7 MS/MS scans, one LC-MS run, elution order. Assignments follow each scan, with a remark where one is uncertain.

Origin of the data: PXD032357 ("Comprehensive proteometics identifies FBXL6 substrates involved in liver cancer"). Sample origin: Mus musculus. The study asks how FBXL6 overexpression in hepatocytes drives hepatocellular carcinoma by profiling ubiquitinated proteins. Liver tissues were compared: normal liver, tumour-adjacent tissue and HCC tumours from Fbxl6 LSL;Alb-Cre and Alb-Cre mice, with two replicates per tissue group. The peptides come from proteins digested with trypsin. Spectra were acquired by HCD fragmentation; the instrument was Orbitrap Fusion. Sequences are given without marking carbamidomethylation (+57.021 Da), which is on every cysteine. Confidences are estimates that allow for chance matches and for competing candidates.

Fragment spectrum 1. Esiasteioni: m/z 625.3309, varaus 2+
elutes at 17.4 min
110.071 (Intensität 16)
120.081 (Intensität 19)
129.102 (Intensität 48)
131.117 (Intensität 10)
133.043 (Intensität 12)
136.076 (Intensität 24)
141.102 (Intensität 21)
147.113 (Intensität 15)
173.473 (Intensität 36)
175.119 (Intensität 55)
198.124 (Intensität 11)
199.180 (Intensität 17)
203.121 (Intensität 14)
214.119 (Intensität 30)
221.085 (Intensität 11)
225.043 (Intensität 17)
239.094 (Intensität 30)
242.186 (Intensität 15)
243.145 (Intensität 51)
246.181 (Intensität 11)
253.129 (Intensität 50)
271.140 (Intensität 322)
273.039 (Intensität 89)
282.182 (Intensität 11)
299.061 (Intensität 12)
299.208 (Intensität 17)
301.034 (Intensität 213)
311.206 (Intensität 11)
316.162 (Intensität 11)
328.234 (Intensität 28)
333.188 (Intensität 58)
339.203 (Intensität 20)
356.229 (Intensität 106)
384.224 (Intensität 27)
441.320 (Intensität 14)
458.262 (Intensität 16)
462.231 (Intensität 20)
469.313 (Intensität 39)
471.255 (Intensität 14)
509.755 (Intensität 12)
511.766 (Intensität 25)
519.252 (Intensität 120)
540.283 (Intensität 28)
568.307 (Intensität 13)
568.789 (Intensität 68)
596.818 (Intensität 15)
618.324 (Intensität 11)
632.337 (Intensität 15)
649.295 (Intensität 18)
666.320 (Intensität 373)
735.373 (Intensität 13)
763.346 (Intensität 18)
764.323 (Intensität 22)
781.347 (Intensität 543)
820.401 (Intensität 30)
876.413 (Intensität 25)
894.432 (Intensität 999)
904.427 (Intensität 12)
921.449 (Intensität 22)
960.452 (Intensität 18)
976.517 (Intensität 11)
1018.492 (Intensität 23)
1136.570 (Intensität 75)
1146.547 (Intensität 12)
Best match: LK[GG]IDFGESAR
Match probability: 99%
Chemical formula: C54H88N16O18; Theoretical neutral mass: 1248.6462 Da; Mass error: +0.8 ppm; From protein: Guanine nucleotide-binding protein G(i) subunit alpha-3 (Gnai3, Q9DC51); Taxon: Mus musculus; Measured neutral mass: 1248.647 Da; Residues the ladder does not order: S8-A9
What each peak is:
894.432  y8
781.347  y7
666.320  y6
519.252  y5
356.229  b2
1136.570  y9
568.789  y9^2
333.188  y3
175.119  y1
469.313  b3
328.234  a2
876.413  y8-18
764.323  y7-17
462.231  y4
339.203  b2-17
120.081  Imm-F
649.295  y6-17
441.320  a3
471.255  int. K[GG]ID
316.162  y3-17
618.324  int. K[GG]IDF

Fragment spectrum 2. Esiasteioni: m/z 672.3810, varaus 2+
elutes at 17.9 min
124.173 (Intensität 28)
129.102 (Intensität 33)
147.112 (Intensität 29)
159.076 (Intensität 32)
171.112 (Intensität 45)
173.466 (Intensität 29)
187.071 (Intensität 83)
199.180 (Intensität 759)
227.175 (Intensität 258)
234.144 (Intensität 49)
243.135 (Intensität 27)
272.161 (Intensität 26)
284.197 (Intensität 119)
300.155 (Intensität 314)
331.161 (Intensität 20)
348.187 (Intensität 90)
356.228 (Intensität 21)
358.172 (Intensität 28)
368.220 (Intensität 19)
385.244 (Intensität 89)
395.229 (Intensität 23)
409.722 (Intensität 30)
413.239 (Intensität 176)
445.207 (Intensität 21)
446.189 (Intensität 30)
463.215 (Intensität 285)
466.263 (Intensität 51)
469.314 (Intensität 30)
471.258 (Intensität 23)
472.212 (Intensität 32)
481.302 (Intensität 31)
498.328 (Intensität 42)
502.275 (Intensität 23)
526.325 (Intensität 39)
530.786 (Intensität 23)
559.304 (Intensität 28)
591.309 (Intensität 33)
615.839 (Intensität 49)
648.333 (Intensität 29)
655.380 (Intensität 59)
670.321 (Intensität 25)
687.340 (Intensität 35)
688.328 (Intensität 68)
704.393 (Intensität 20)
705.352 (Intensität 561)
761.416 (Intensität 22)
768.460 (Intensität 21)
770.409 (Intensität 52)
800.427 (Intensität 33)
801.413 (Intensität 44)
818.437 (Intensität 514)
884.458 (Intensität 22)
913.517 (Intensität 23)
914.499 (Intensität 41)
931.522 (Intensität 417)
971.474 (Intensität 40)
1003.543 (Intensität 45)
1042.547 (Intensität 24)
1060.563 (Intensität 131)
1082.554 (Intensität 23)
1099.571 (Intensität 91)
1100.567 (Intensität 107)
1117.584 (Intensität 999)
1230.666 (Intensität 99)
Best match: LLGELLK[GG]DNSK
Match probability: 99%
Chemical formula: C58H102N16O20; Theoretical neutral mass: 1342.7456 Da; Mass error: +1.4 ppm; From protein: Transaldolase (Taldo1, Q93092); Taxon: Mus musculus; Measured neutral mass: 1342.747 Da; Residues the ladder does not order: none
What each peak is:
1117.584  y9
199.180  a2
705.352  y5
818.437  y6
931.522  y7
300.155  int. LGE
463.215  y4
227.175  b2
413.239  b4
1060.563  y8
284.197  b3
1100.567  y9-17
1230.666  y10
1099.571  y9-18
348.187  y3
385.244  a4
187.071  int. GE
688.328  y5-17
466.263  y7^2
234.144  y2
615.839  y10^2
171.112  int. LG
801.413  y6-17
498.328  a5
914.499  y7-17
526.325  b5
687.340  y5-18
800.427  y6-18
129.102  y1-18
472.212  int. K[GG]DN
159.076  int. GE-28
446.189  y4-17
409.722  y6^2
469.314  int. LLK[GG]
147.112  y1
358.172  int. K[GG]D
243.135  int. EL
1042.547  y8-18
530.786  y8^2
395.229  b4-18
471.258  int. LK[GG]D
913.517  y7-18
445.207  y4-18
356.228  int. LK[GG]
331.161  y3-17

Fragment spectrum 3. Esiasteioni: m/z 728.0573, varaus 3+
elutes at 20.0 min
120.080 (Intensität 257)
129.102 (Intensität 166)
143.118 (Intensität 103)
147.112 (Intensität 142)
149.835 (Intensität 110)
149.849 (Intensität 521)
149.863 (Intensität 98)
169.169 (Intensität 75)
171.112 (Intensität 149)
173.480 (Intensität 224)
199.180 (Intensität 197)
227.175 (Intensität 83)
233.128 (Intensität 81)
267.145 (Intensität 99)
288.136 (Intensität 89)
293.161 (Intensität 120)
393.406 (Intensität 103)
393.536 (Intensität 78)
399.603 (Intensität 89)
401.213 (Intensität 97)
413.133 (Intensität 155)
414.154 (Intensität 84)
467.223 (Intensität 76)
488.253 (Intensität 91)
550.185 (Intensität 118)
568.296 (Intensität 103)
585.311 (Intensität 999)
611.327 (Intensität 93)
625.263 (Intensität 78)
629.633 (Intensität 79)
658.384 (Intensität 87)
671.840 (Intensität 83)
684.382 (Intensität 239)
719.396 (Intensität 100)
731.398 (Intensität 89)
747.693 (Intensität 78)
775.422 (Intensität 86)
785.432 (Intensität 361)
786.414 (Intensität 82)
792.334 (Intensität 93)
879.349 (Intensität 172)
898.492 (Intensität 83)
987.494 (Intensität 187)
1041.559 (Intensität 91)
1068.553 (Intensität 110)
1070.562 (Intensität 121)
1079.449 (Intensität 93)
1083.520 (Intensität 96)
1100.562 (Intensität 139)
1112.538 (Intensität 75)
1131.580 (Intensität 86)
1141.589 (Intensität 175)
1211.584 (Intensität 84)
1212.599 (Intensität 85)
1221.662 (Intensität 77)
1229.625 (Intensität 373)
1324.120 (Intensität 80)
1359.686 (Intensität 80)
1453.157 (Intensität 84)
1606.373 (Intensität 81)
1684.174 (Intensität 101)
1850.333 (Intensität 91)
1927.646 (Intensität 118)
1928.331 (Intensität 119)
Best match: VAASK[GG]LTQQAGDLTVPAGGQR
Match probability: 90%
Chemical formula: C91H156N30O32; Theoretical neutral mass: 2181.1502 Da; Mass error: -0.1 ppm; From protein: Arfaptin-1 (Arfip1, G5E8V9); Taxon: Mus musculus; Measured neutral mass: 2181.150 Da; Residues the ladder does not order: V1-A2, A3-Q9, G11-L13, A17-R21
What each peak is:
585.311  y6
785.432  y8
684.382  y7
1141.589  y12
171.112  b2
1070.562  y11
293.161  y6^2
143.118  a2
401.213  int. ASK[GG]
488.253  y5
1041.559  b9

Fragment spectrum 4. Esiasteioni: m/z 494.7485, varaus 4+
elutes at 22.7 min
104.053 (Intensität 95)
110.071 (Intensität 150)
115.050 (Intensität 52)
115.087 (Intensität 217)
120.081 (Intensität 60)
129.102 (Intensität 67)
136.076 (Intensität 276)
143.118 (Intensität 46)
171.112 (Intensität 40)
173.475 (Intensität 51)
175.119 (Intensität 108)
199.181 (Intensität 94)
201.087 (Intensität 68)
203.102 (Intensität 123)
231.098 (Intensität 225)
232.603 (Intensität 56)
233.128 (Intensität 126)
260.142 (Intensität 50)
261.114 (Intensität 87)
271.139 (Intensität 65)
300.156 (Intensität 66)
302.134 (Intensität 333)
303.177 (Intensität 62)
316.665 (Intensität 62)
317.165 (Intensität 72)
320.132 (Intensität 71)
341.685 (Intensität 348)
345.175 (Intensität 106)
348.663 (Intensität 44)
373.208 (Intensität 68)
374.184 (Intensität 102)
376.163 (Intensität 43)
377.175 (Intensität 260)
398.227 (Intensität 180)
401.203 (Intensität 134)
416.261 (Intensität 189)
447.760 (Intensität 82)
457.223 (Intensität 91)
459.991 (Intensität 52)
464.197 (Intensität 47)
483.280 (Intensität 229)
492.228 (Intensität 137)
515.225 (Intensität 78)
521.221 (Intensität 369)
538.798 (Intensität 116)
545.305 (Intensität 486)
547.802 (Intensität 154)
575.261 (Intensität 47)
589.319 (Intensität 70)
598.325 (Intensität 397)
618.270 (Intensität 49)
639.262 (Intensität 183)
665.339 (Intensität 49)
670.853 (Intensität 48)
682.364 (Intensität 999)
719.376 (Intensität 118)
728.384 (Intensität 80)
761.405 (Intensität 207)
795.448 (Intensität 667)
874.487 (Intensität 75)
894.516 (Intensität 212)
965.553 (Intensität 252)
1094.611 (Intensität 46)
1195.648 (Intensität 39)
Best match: MK[GG]M[Oxidation]PYTEAVIHEIQR
Match probability: 80%
Next best: M[Oxidation]K[GG]MPYTEAVIHEIQR (prob. 20%)
Measured neutral mass: 1974.965 Da
What each peak is (top candidate):
682.364  y5
795.448  y6
545.305  y4
598.325  y10^2
521.221  b3
341.685  y5^2
302.134  int. TEA
136.076  Imm-Y
965.553  y8
483.280  y8^2
231.098  int. TE
894.516  y7
416.261  y3
398.227  y6^2
547.802  y9^2
110.071  Imm-H
401.203  int. TEAV
203.102  int. TE-28
719.376  y12-18^2
538.798  y9-18^2
175.119  y1
374.184  b2
104.053  Imm-M
457.223  b3-64
261.114  b3^2
447.760  y7^2
728.384  y12^2
589.319  y10-18^2
201.087  int. EA
300.156  int. EAV
303.177  y2
618.270  b4
665.339  y5-17
670.853  y11-18^2
143.118  int. AV-28
171.112  int. AV
1195.648  y10

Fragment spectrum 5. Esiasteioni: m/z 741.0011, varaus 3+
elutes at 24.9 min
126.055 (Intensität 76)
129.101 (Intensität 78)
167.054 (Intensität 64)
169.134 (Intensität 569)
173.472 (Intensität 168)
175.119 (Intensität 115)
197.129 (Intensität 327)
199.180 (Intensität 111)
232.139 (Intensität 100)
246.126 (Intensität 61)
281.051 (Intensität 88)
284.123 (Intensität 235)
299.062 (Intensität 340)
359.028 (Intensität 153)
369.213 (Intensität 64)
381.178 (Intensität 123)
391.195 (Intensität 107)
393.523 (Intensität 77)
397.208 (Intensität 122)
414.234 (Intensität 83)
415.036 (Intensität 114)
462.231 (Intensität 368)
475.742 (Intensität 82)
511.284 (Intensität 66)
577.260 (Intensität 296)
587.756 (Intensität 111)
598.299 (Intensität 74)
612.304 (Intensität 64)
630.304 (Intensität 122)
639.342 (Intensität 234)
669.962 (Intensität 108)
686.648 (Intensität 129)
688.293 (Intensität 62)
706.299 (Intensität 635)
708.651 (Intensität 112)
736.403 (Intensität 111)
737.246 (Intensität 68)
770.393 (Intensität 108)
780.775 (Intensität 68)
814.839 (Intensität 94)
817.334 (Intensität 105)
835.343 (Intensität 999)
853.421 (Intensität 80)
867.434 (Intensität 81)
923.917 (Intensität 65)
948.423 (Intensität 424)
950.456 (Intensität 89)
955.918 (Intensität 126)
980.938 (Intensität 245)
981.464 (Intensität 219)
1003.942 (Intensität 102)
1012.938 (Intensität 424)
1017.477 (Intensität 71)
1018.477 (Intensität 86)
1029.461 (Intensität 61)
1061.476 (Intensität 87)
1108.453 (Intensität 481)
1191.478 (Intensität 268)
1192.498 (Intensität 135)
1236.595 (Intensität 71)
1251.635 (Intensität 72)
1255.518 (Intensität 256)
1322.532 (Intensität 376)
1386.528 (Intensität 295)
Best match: VPPADLK[GG]M[Oxidation]MCLEEDASER
Match probability: 55%
Next best: VPPADLK[GG]MM[Oxidation]CLEEDASER (prob. 40%)
From protein: Solute carrier family 22 member 1 (Slc22a1, O08966); Taxon: Mus musculus; Measured neutral mass: 2219.981 Da
What each peak is (top candidate):
835.343  y7
706.299  y6
169.134  a2
1108.453  y9
948.423  y8
1012.938  y16^2
1322.532  y11-64
462.231  y4
197.129  b2
577.260  y5
1386.528  y11
980.938  y16-64^2
284.123  int. PAD
639.342  int. PADLK[GG]
955.918  y15-17^2
381.178  int. PPAD
397.208  int. PADL
175.119  y1
736.403  int. PPADLK[GG]
391.195  y3
817.334  y7-18
1003.942  y16-18^2
814.839  y12^2
1061.476  y17^2
688.293  y6-18
1029.461  y17-64^2

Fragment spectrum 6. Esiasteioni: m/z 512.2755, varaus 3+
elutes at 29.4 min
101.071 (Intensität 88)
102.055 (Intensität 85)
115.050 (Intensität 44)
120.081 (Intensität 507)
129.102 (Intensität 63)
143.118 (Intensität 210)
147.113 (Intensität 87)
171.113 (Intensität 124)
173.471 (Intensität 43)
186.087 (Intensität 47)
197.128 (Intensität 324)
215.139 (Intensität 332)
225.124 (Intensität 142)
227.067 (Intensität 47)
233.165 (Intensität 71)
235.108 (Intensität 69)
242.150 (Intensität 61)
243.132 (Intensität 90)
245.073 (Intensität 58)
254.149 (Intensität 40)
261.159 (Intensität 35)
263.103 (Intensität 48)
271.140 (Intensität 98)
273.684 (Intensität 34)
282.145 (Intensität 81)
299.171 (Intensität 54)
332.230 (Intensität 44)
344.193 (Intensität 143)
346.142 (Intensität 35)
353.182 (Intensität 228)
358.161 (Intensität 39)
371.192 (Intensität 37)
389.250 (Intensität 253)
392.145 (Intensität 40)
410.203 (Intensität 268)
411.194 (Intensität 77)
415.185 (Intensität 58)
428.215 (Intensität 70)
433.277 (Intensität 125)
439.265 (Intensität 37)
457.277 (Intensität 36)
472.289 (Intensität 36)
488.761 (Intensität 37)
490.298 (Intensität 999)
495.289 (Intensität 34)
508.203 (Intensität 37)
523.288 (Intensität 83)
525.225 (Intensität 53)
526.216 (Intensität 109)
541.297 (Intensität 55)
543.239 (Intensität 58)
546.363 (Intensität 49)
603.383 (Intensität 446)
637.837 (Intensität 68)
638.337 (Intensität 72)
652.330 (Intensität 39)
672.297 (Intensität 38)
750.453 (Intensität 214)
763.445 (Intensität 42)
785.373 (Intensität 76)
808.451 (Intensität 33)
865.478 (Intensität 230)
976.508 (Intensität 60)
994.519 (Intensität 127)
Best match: ELQGLEDFITK[GG]K
Match probability: 99%
Chemical formula: C68H111N17O23; Theoretical neutral mass: 1533.8039 Da; Mass error: +0.5 ppm; Measured neutral mass: 1533.805 Da; Residues the ladder does not order: E1-L2
What each peak is:
490.298  y3
120.081  Imm-F
603.383  y4
215.139  a2
410.203  b4-18
389.250  y2
865.478  y6
353.182  b3-18
750.453  y5
143.118  int. GL-28
344.193  int. TK[GG]
225.124  b2-18
994.519  y7
171.113  int. GL
243.132  b2
101.071  Imm-Q
147.113  y1
102.055  a1
523.288  b5-18
785.373  b7
638.337  y10-17^2
233.165  int. FI-28
428.215  b4
235.108  int. DF-28
637.837  y10-18^2
129.102  y1-18
242.150  int. LQ
976.508  y7-18
415.185  int. GLED
541.297  b5
299.171  int. LQG
263.103  int. DF
186.087  int. QG
392.145  int. EDF
358.161  int. LED
652.330  b6-18
371.192  b3
488.761  y7-18^2
439.265  int. ITK[GG]-18
457.277  int. ITK[GG]
472.289  y3-18
261.159  int. FI

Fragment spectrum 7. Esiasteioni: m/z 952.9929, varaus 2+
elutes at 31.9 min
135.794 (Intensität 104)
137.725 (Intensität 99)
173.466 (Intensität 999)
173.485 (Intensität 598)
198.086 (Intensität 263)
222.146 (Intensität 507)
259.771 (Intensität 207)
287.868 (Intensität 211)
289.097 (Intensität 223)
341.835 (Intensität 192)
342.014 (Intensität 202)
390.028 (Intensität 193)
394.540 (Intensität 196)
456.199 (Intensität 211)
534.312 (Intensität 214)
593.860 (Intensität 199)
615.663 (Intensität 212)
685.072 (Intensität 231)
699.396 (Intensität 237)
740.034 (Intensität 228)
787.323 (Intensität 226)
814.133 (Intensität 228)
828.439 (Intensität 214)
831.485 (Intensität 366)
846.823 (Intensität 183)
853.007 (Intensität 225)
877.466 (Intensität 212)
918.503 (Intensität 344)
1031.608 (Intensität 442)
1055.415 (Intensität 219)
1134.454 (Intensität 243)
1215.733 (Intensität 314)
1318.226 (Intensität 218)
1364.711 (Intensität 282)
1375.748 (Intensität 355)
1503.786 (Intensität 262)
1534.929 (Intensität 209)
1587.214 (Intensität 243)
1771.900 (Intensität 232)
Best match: GCALQCAILSPAFK[GG]VR
Match probability: 90%
Chemical formula: C82H137N25O23S2; Theoretical neutral mass: 1903.9761 Da; Mass error: -2.5 ppm; Measured neutral mass: 1903.971 Da; Residues the ladder does not order: G1-A3, A7-I8, P11-R16
What each peak is:
1031.608  y8
831.485  y6
1375.748  y11
918.503  y7
1215.733  y10
1503.786  y12
289.097  b3